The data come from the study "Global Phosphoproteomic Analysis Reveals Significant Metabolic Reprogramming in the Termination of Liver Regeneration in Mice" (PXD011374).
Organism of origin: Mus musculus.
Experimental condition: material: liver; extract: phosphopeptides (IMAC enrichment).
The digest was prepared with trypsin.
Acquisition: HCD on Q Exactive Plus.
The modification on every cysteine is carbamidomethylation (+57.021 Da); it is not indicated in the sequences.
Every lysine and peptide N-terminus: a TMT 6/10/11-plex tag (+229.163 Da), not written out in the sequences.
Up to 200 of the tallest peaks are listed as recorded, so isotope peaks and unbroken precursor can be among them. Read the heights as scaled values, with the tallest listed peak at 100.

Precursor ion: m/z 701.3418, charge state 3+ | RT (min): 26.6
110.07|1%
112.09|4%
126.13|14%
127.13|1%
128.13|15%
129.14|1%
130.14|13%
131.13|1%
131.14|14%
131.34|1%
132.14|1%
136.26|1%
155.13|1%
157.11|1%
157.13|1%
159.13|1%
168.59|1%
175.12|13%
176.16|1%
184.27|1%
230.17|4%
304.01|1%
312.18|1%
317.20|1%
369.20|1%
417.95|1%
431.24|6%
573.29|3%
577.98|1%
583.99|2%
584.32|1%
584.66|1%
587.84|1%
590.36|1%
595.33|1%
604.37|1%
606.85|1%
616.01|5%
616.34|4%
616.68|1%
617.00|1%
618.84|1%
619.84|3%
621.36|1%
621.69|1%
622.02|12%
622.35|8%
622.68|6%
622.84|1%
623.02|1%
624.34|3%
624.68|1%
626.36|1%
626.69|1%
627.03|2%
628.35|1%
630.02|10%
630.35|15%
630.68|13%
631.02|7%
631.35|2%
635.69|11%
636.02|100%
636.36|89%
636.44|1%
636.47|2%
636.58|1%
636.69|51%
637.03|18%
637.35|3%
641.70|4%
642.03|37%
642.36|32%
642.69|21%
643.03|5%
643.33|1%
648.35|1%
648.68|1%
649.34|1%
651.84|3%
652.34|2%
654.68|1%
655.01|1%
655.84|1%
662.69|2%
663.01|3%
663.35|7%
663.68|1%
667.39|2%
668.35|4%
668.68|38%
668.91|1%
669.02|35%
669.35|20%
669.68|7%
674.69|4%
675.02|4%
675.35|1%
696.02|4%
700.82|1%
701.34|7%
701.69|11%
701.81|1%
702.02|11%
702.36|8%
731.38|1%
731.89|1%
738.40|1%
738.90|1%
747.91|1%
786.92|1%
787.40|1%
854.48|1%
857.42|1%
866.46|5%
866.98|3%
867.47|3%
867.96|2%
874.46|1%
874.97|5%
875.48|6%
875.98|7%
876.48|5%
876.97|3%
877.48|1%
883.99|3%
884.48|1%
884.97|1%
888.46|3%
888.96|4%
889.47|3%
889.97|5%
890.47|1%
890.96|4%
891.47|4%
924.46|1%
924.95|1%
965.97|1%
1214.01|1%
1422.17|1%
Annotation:
y1 +R: 175.12
y2 +H: 312.18
y3 +G: 369.20
y5 +GF: 573.29
y9^2: 655.84
b1 +S: 317.20
b2 +N: 431.24
y1-18: 157.11
y9-98^2: 606.85
y12-98^2: 787.40
b7-98^2: 604.37
p-98^3: 668.68
p^3: 701.34
imm H: 110.07
imm R-17: 112.09
cleaved tag: 230.17
reporter ion: 126.13
reporter ion: 127.13
reporter ion: 128.13
reporter ion: 129.14
reporter ion: 130.14
reporter ion: 131.14
reporter ion+i: 132.14
p-98^3+i: 669.02
p-98^3+2i: 669.35
p-98^3+3i: 669.68
Candidate: SNPPS(ph)RKGS(ph)GFGHR, probability 0.80; else S(ph)NPPSRKGS(ph)GFGHR, probability 0.05
Protein match: Gap junction beta-1 protein (Gjb1, P28230) | Organism: Mus musculus | Precursor neutral mass: 2101.004 Da